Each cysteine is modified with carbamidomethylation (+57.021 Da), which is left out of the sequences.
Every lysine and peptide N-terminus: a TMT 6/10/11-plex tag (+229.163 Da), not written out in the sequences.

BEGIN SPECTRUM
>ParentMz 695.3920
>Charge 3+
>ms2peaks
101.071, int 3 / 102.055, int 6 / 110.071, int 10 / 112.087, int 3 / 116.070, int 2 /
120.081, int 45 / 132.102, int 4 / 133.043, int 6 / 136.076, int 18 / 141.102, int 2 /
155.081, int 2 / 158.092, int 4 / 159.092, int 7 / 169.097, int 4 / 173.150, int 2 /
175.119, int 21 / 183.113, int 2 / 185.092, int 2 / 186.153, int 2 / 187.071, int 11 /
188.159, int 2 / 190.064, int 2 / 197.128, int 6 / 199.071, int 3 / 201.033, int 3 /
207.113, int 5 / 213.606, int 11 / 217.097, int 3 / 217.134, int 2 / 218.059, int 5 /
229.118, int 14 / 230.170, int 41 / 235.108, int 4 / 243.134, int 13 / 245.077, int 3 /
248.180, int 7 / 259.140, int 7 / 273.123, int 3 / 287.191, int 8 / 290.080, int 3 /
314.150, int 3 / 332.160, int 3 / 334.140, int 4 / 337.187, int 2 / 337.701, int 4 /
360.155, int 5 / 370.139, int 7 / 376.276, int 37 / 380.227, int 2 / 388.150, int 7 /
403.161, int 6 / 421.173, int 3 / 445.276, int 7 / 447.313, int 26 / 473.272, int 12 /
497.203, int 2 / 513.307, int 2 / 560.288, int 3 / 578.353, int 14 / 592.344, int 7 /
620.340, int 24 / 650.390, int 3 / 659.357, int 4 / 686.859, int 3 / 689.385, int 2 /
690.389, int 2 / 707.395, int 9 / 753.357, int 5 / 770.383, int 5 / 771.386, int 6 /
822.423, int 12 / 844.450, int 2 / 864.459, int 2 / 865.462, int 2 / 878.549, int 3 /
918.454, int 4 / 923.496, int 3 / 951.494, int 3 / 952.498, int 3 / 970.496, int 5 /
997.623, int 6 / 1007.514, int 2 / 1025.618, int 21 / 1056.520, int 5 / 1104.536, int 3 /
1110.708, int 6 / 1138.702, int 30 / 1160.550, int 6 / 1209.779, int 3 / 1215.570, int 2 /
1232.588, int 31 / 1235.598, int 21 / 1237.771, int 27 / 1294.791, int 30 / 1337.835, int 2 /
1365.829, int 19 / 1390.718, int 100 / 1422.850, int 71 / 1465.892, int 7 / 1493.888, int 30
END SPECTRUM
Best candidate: QKYFLVGAGAIGCEL 99%
Calculated monoisotopic mass: 2083.1542 Da; Share of listed intensity explained: 41%; Backbone bonds with an ion: 10 of 14; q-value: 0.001; Species: Homo sapiens; Precursor neutral mass: 2083.154 Da; Peptide ends: one end was not made by the enzyme; Order not shown by the fragments: Q1-Y3, I11-G12, C13-E14
Fragment annotation: y1 132.10, y3 421.17, b3 878.55, b4 1025.62, b4^2 513.31, b5 1138.70, b6 1237.77, b7 1294.79, b8 1365.83, b9 1422.85, b10 1493.89, y2-H2O 243.13, y3-H2O 403.16, a4 997.62, a5 1110.71, a6 1209.78, a8 1337.84, a10 1465.89, parent-H2O^3 689.39, imm(Q) 101.07, imm(E) 102.06, imm(F) 120.08, imm(C(cam)) 133.04, imm(Y) 136.08, whole tag 230.17

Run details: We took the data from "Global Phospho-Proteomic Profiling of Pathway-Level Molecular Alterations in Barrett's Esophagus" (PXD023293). In terms of species, the sample is from Homo sapiens. Proteins were proteolysed with trypsin. Data were collected on Q Exactive HF-X. Fragment m/z values are singly charged equivalents where a charge could be assigned, and as recorded otherwise.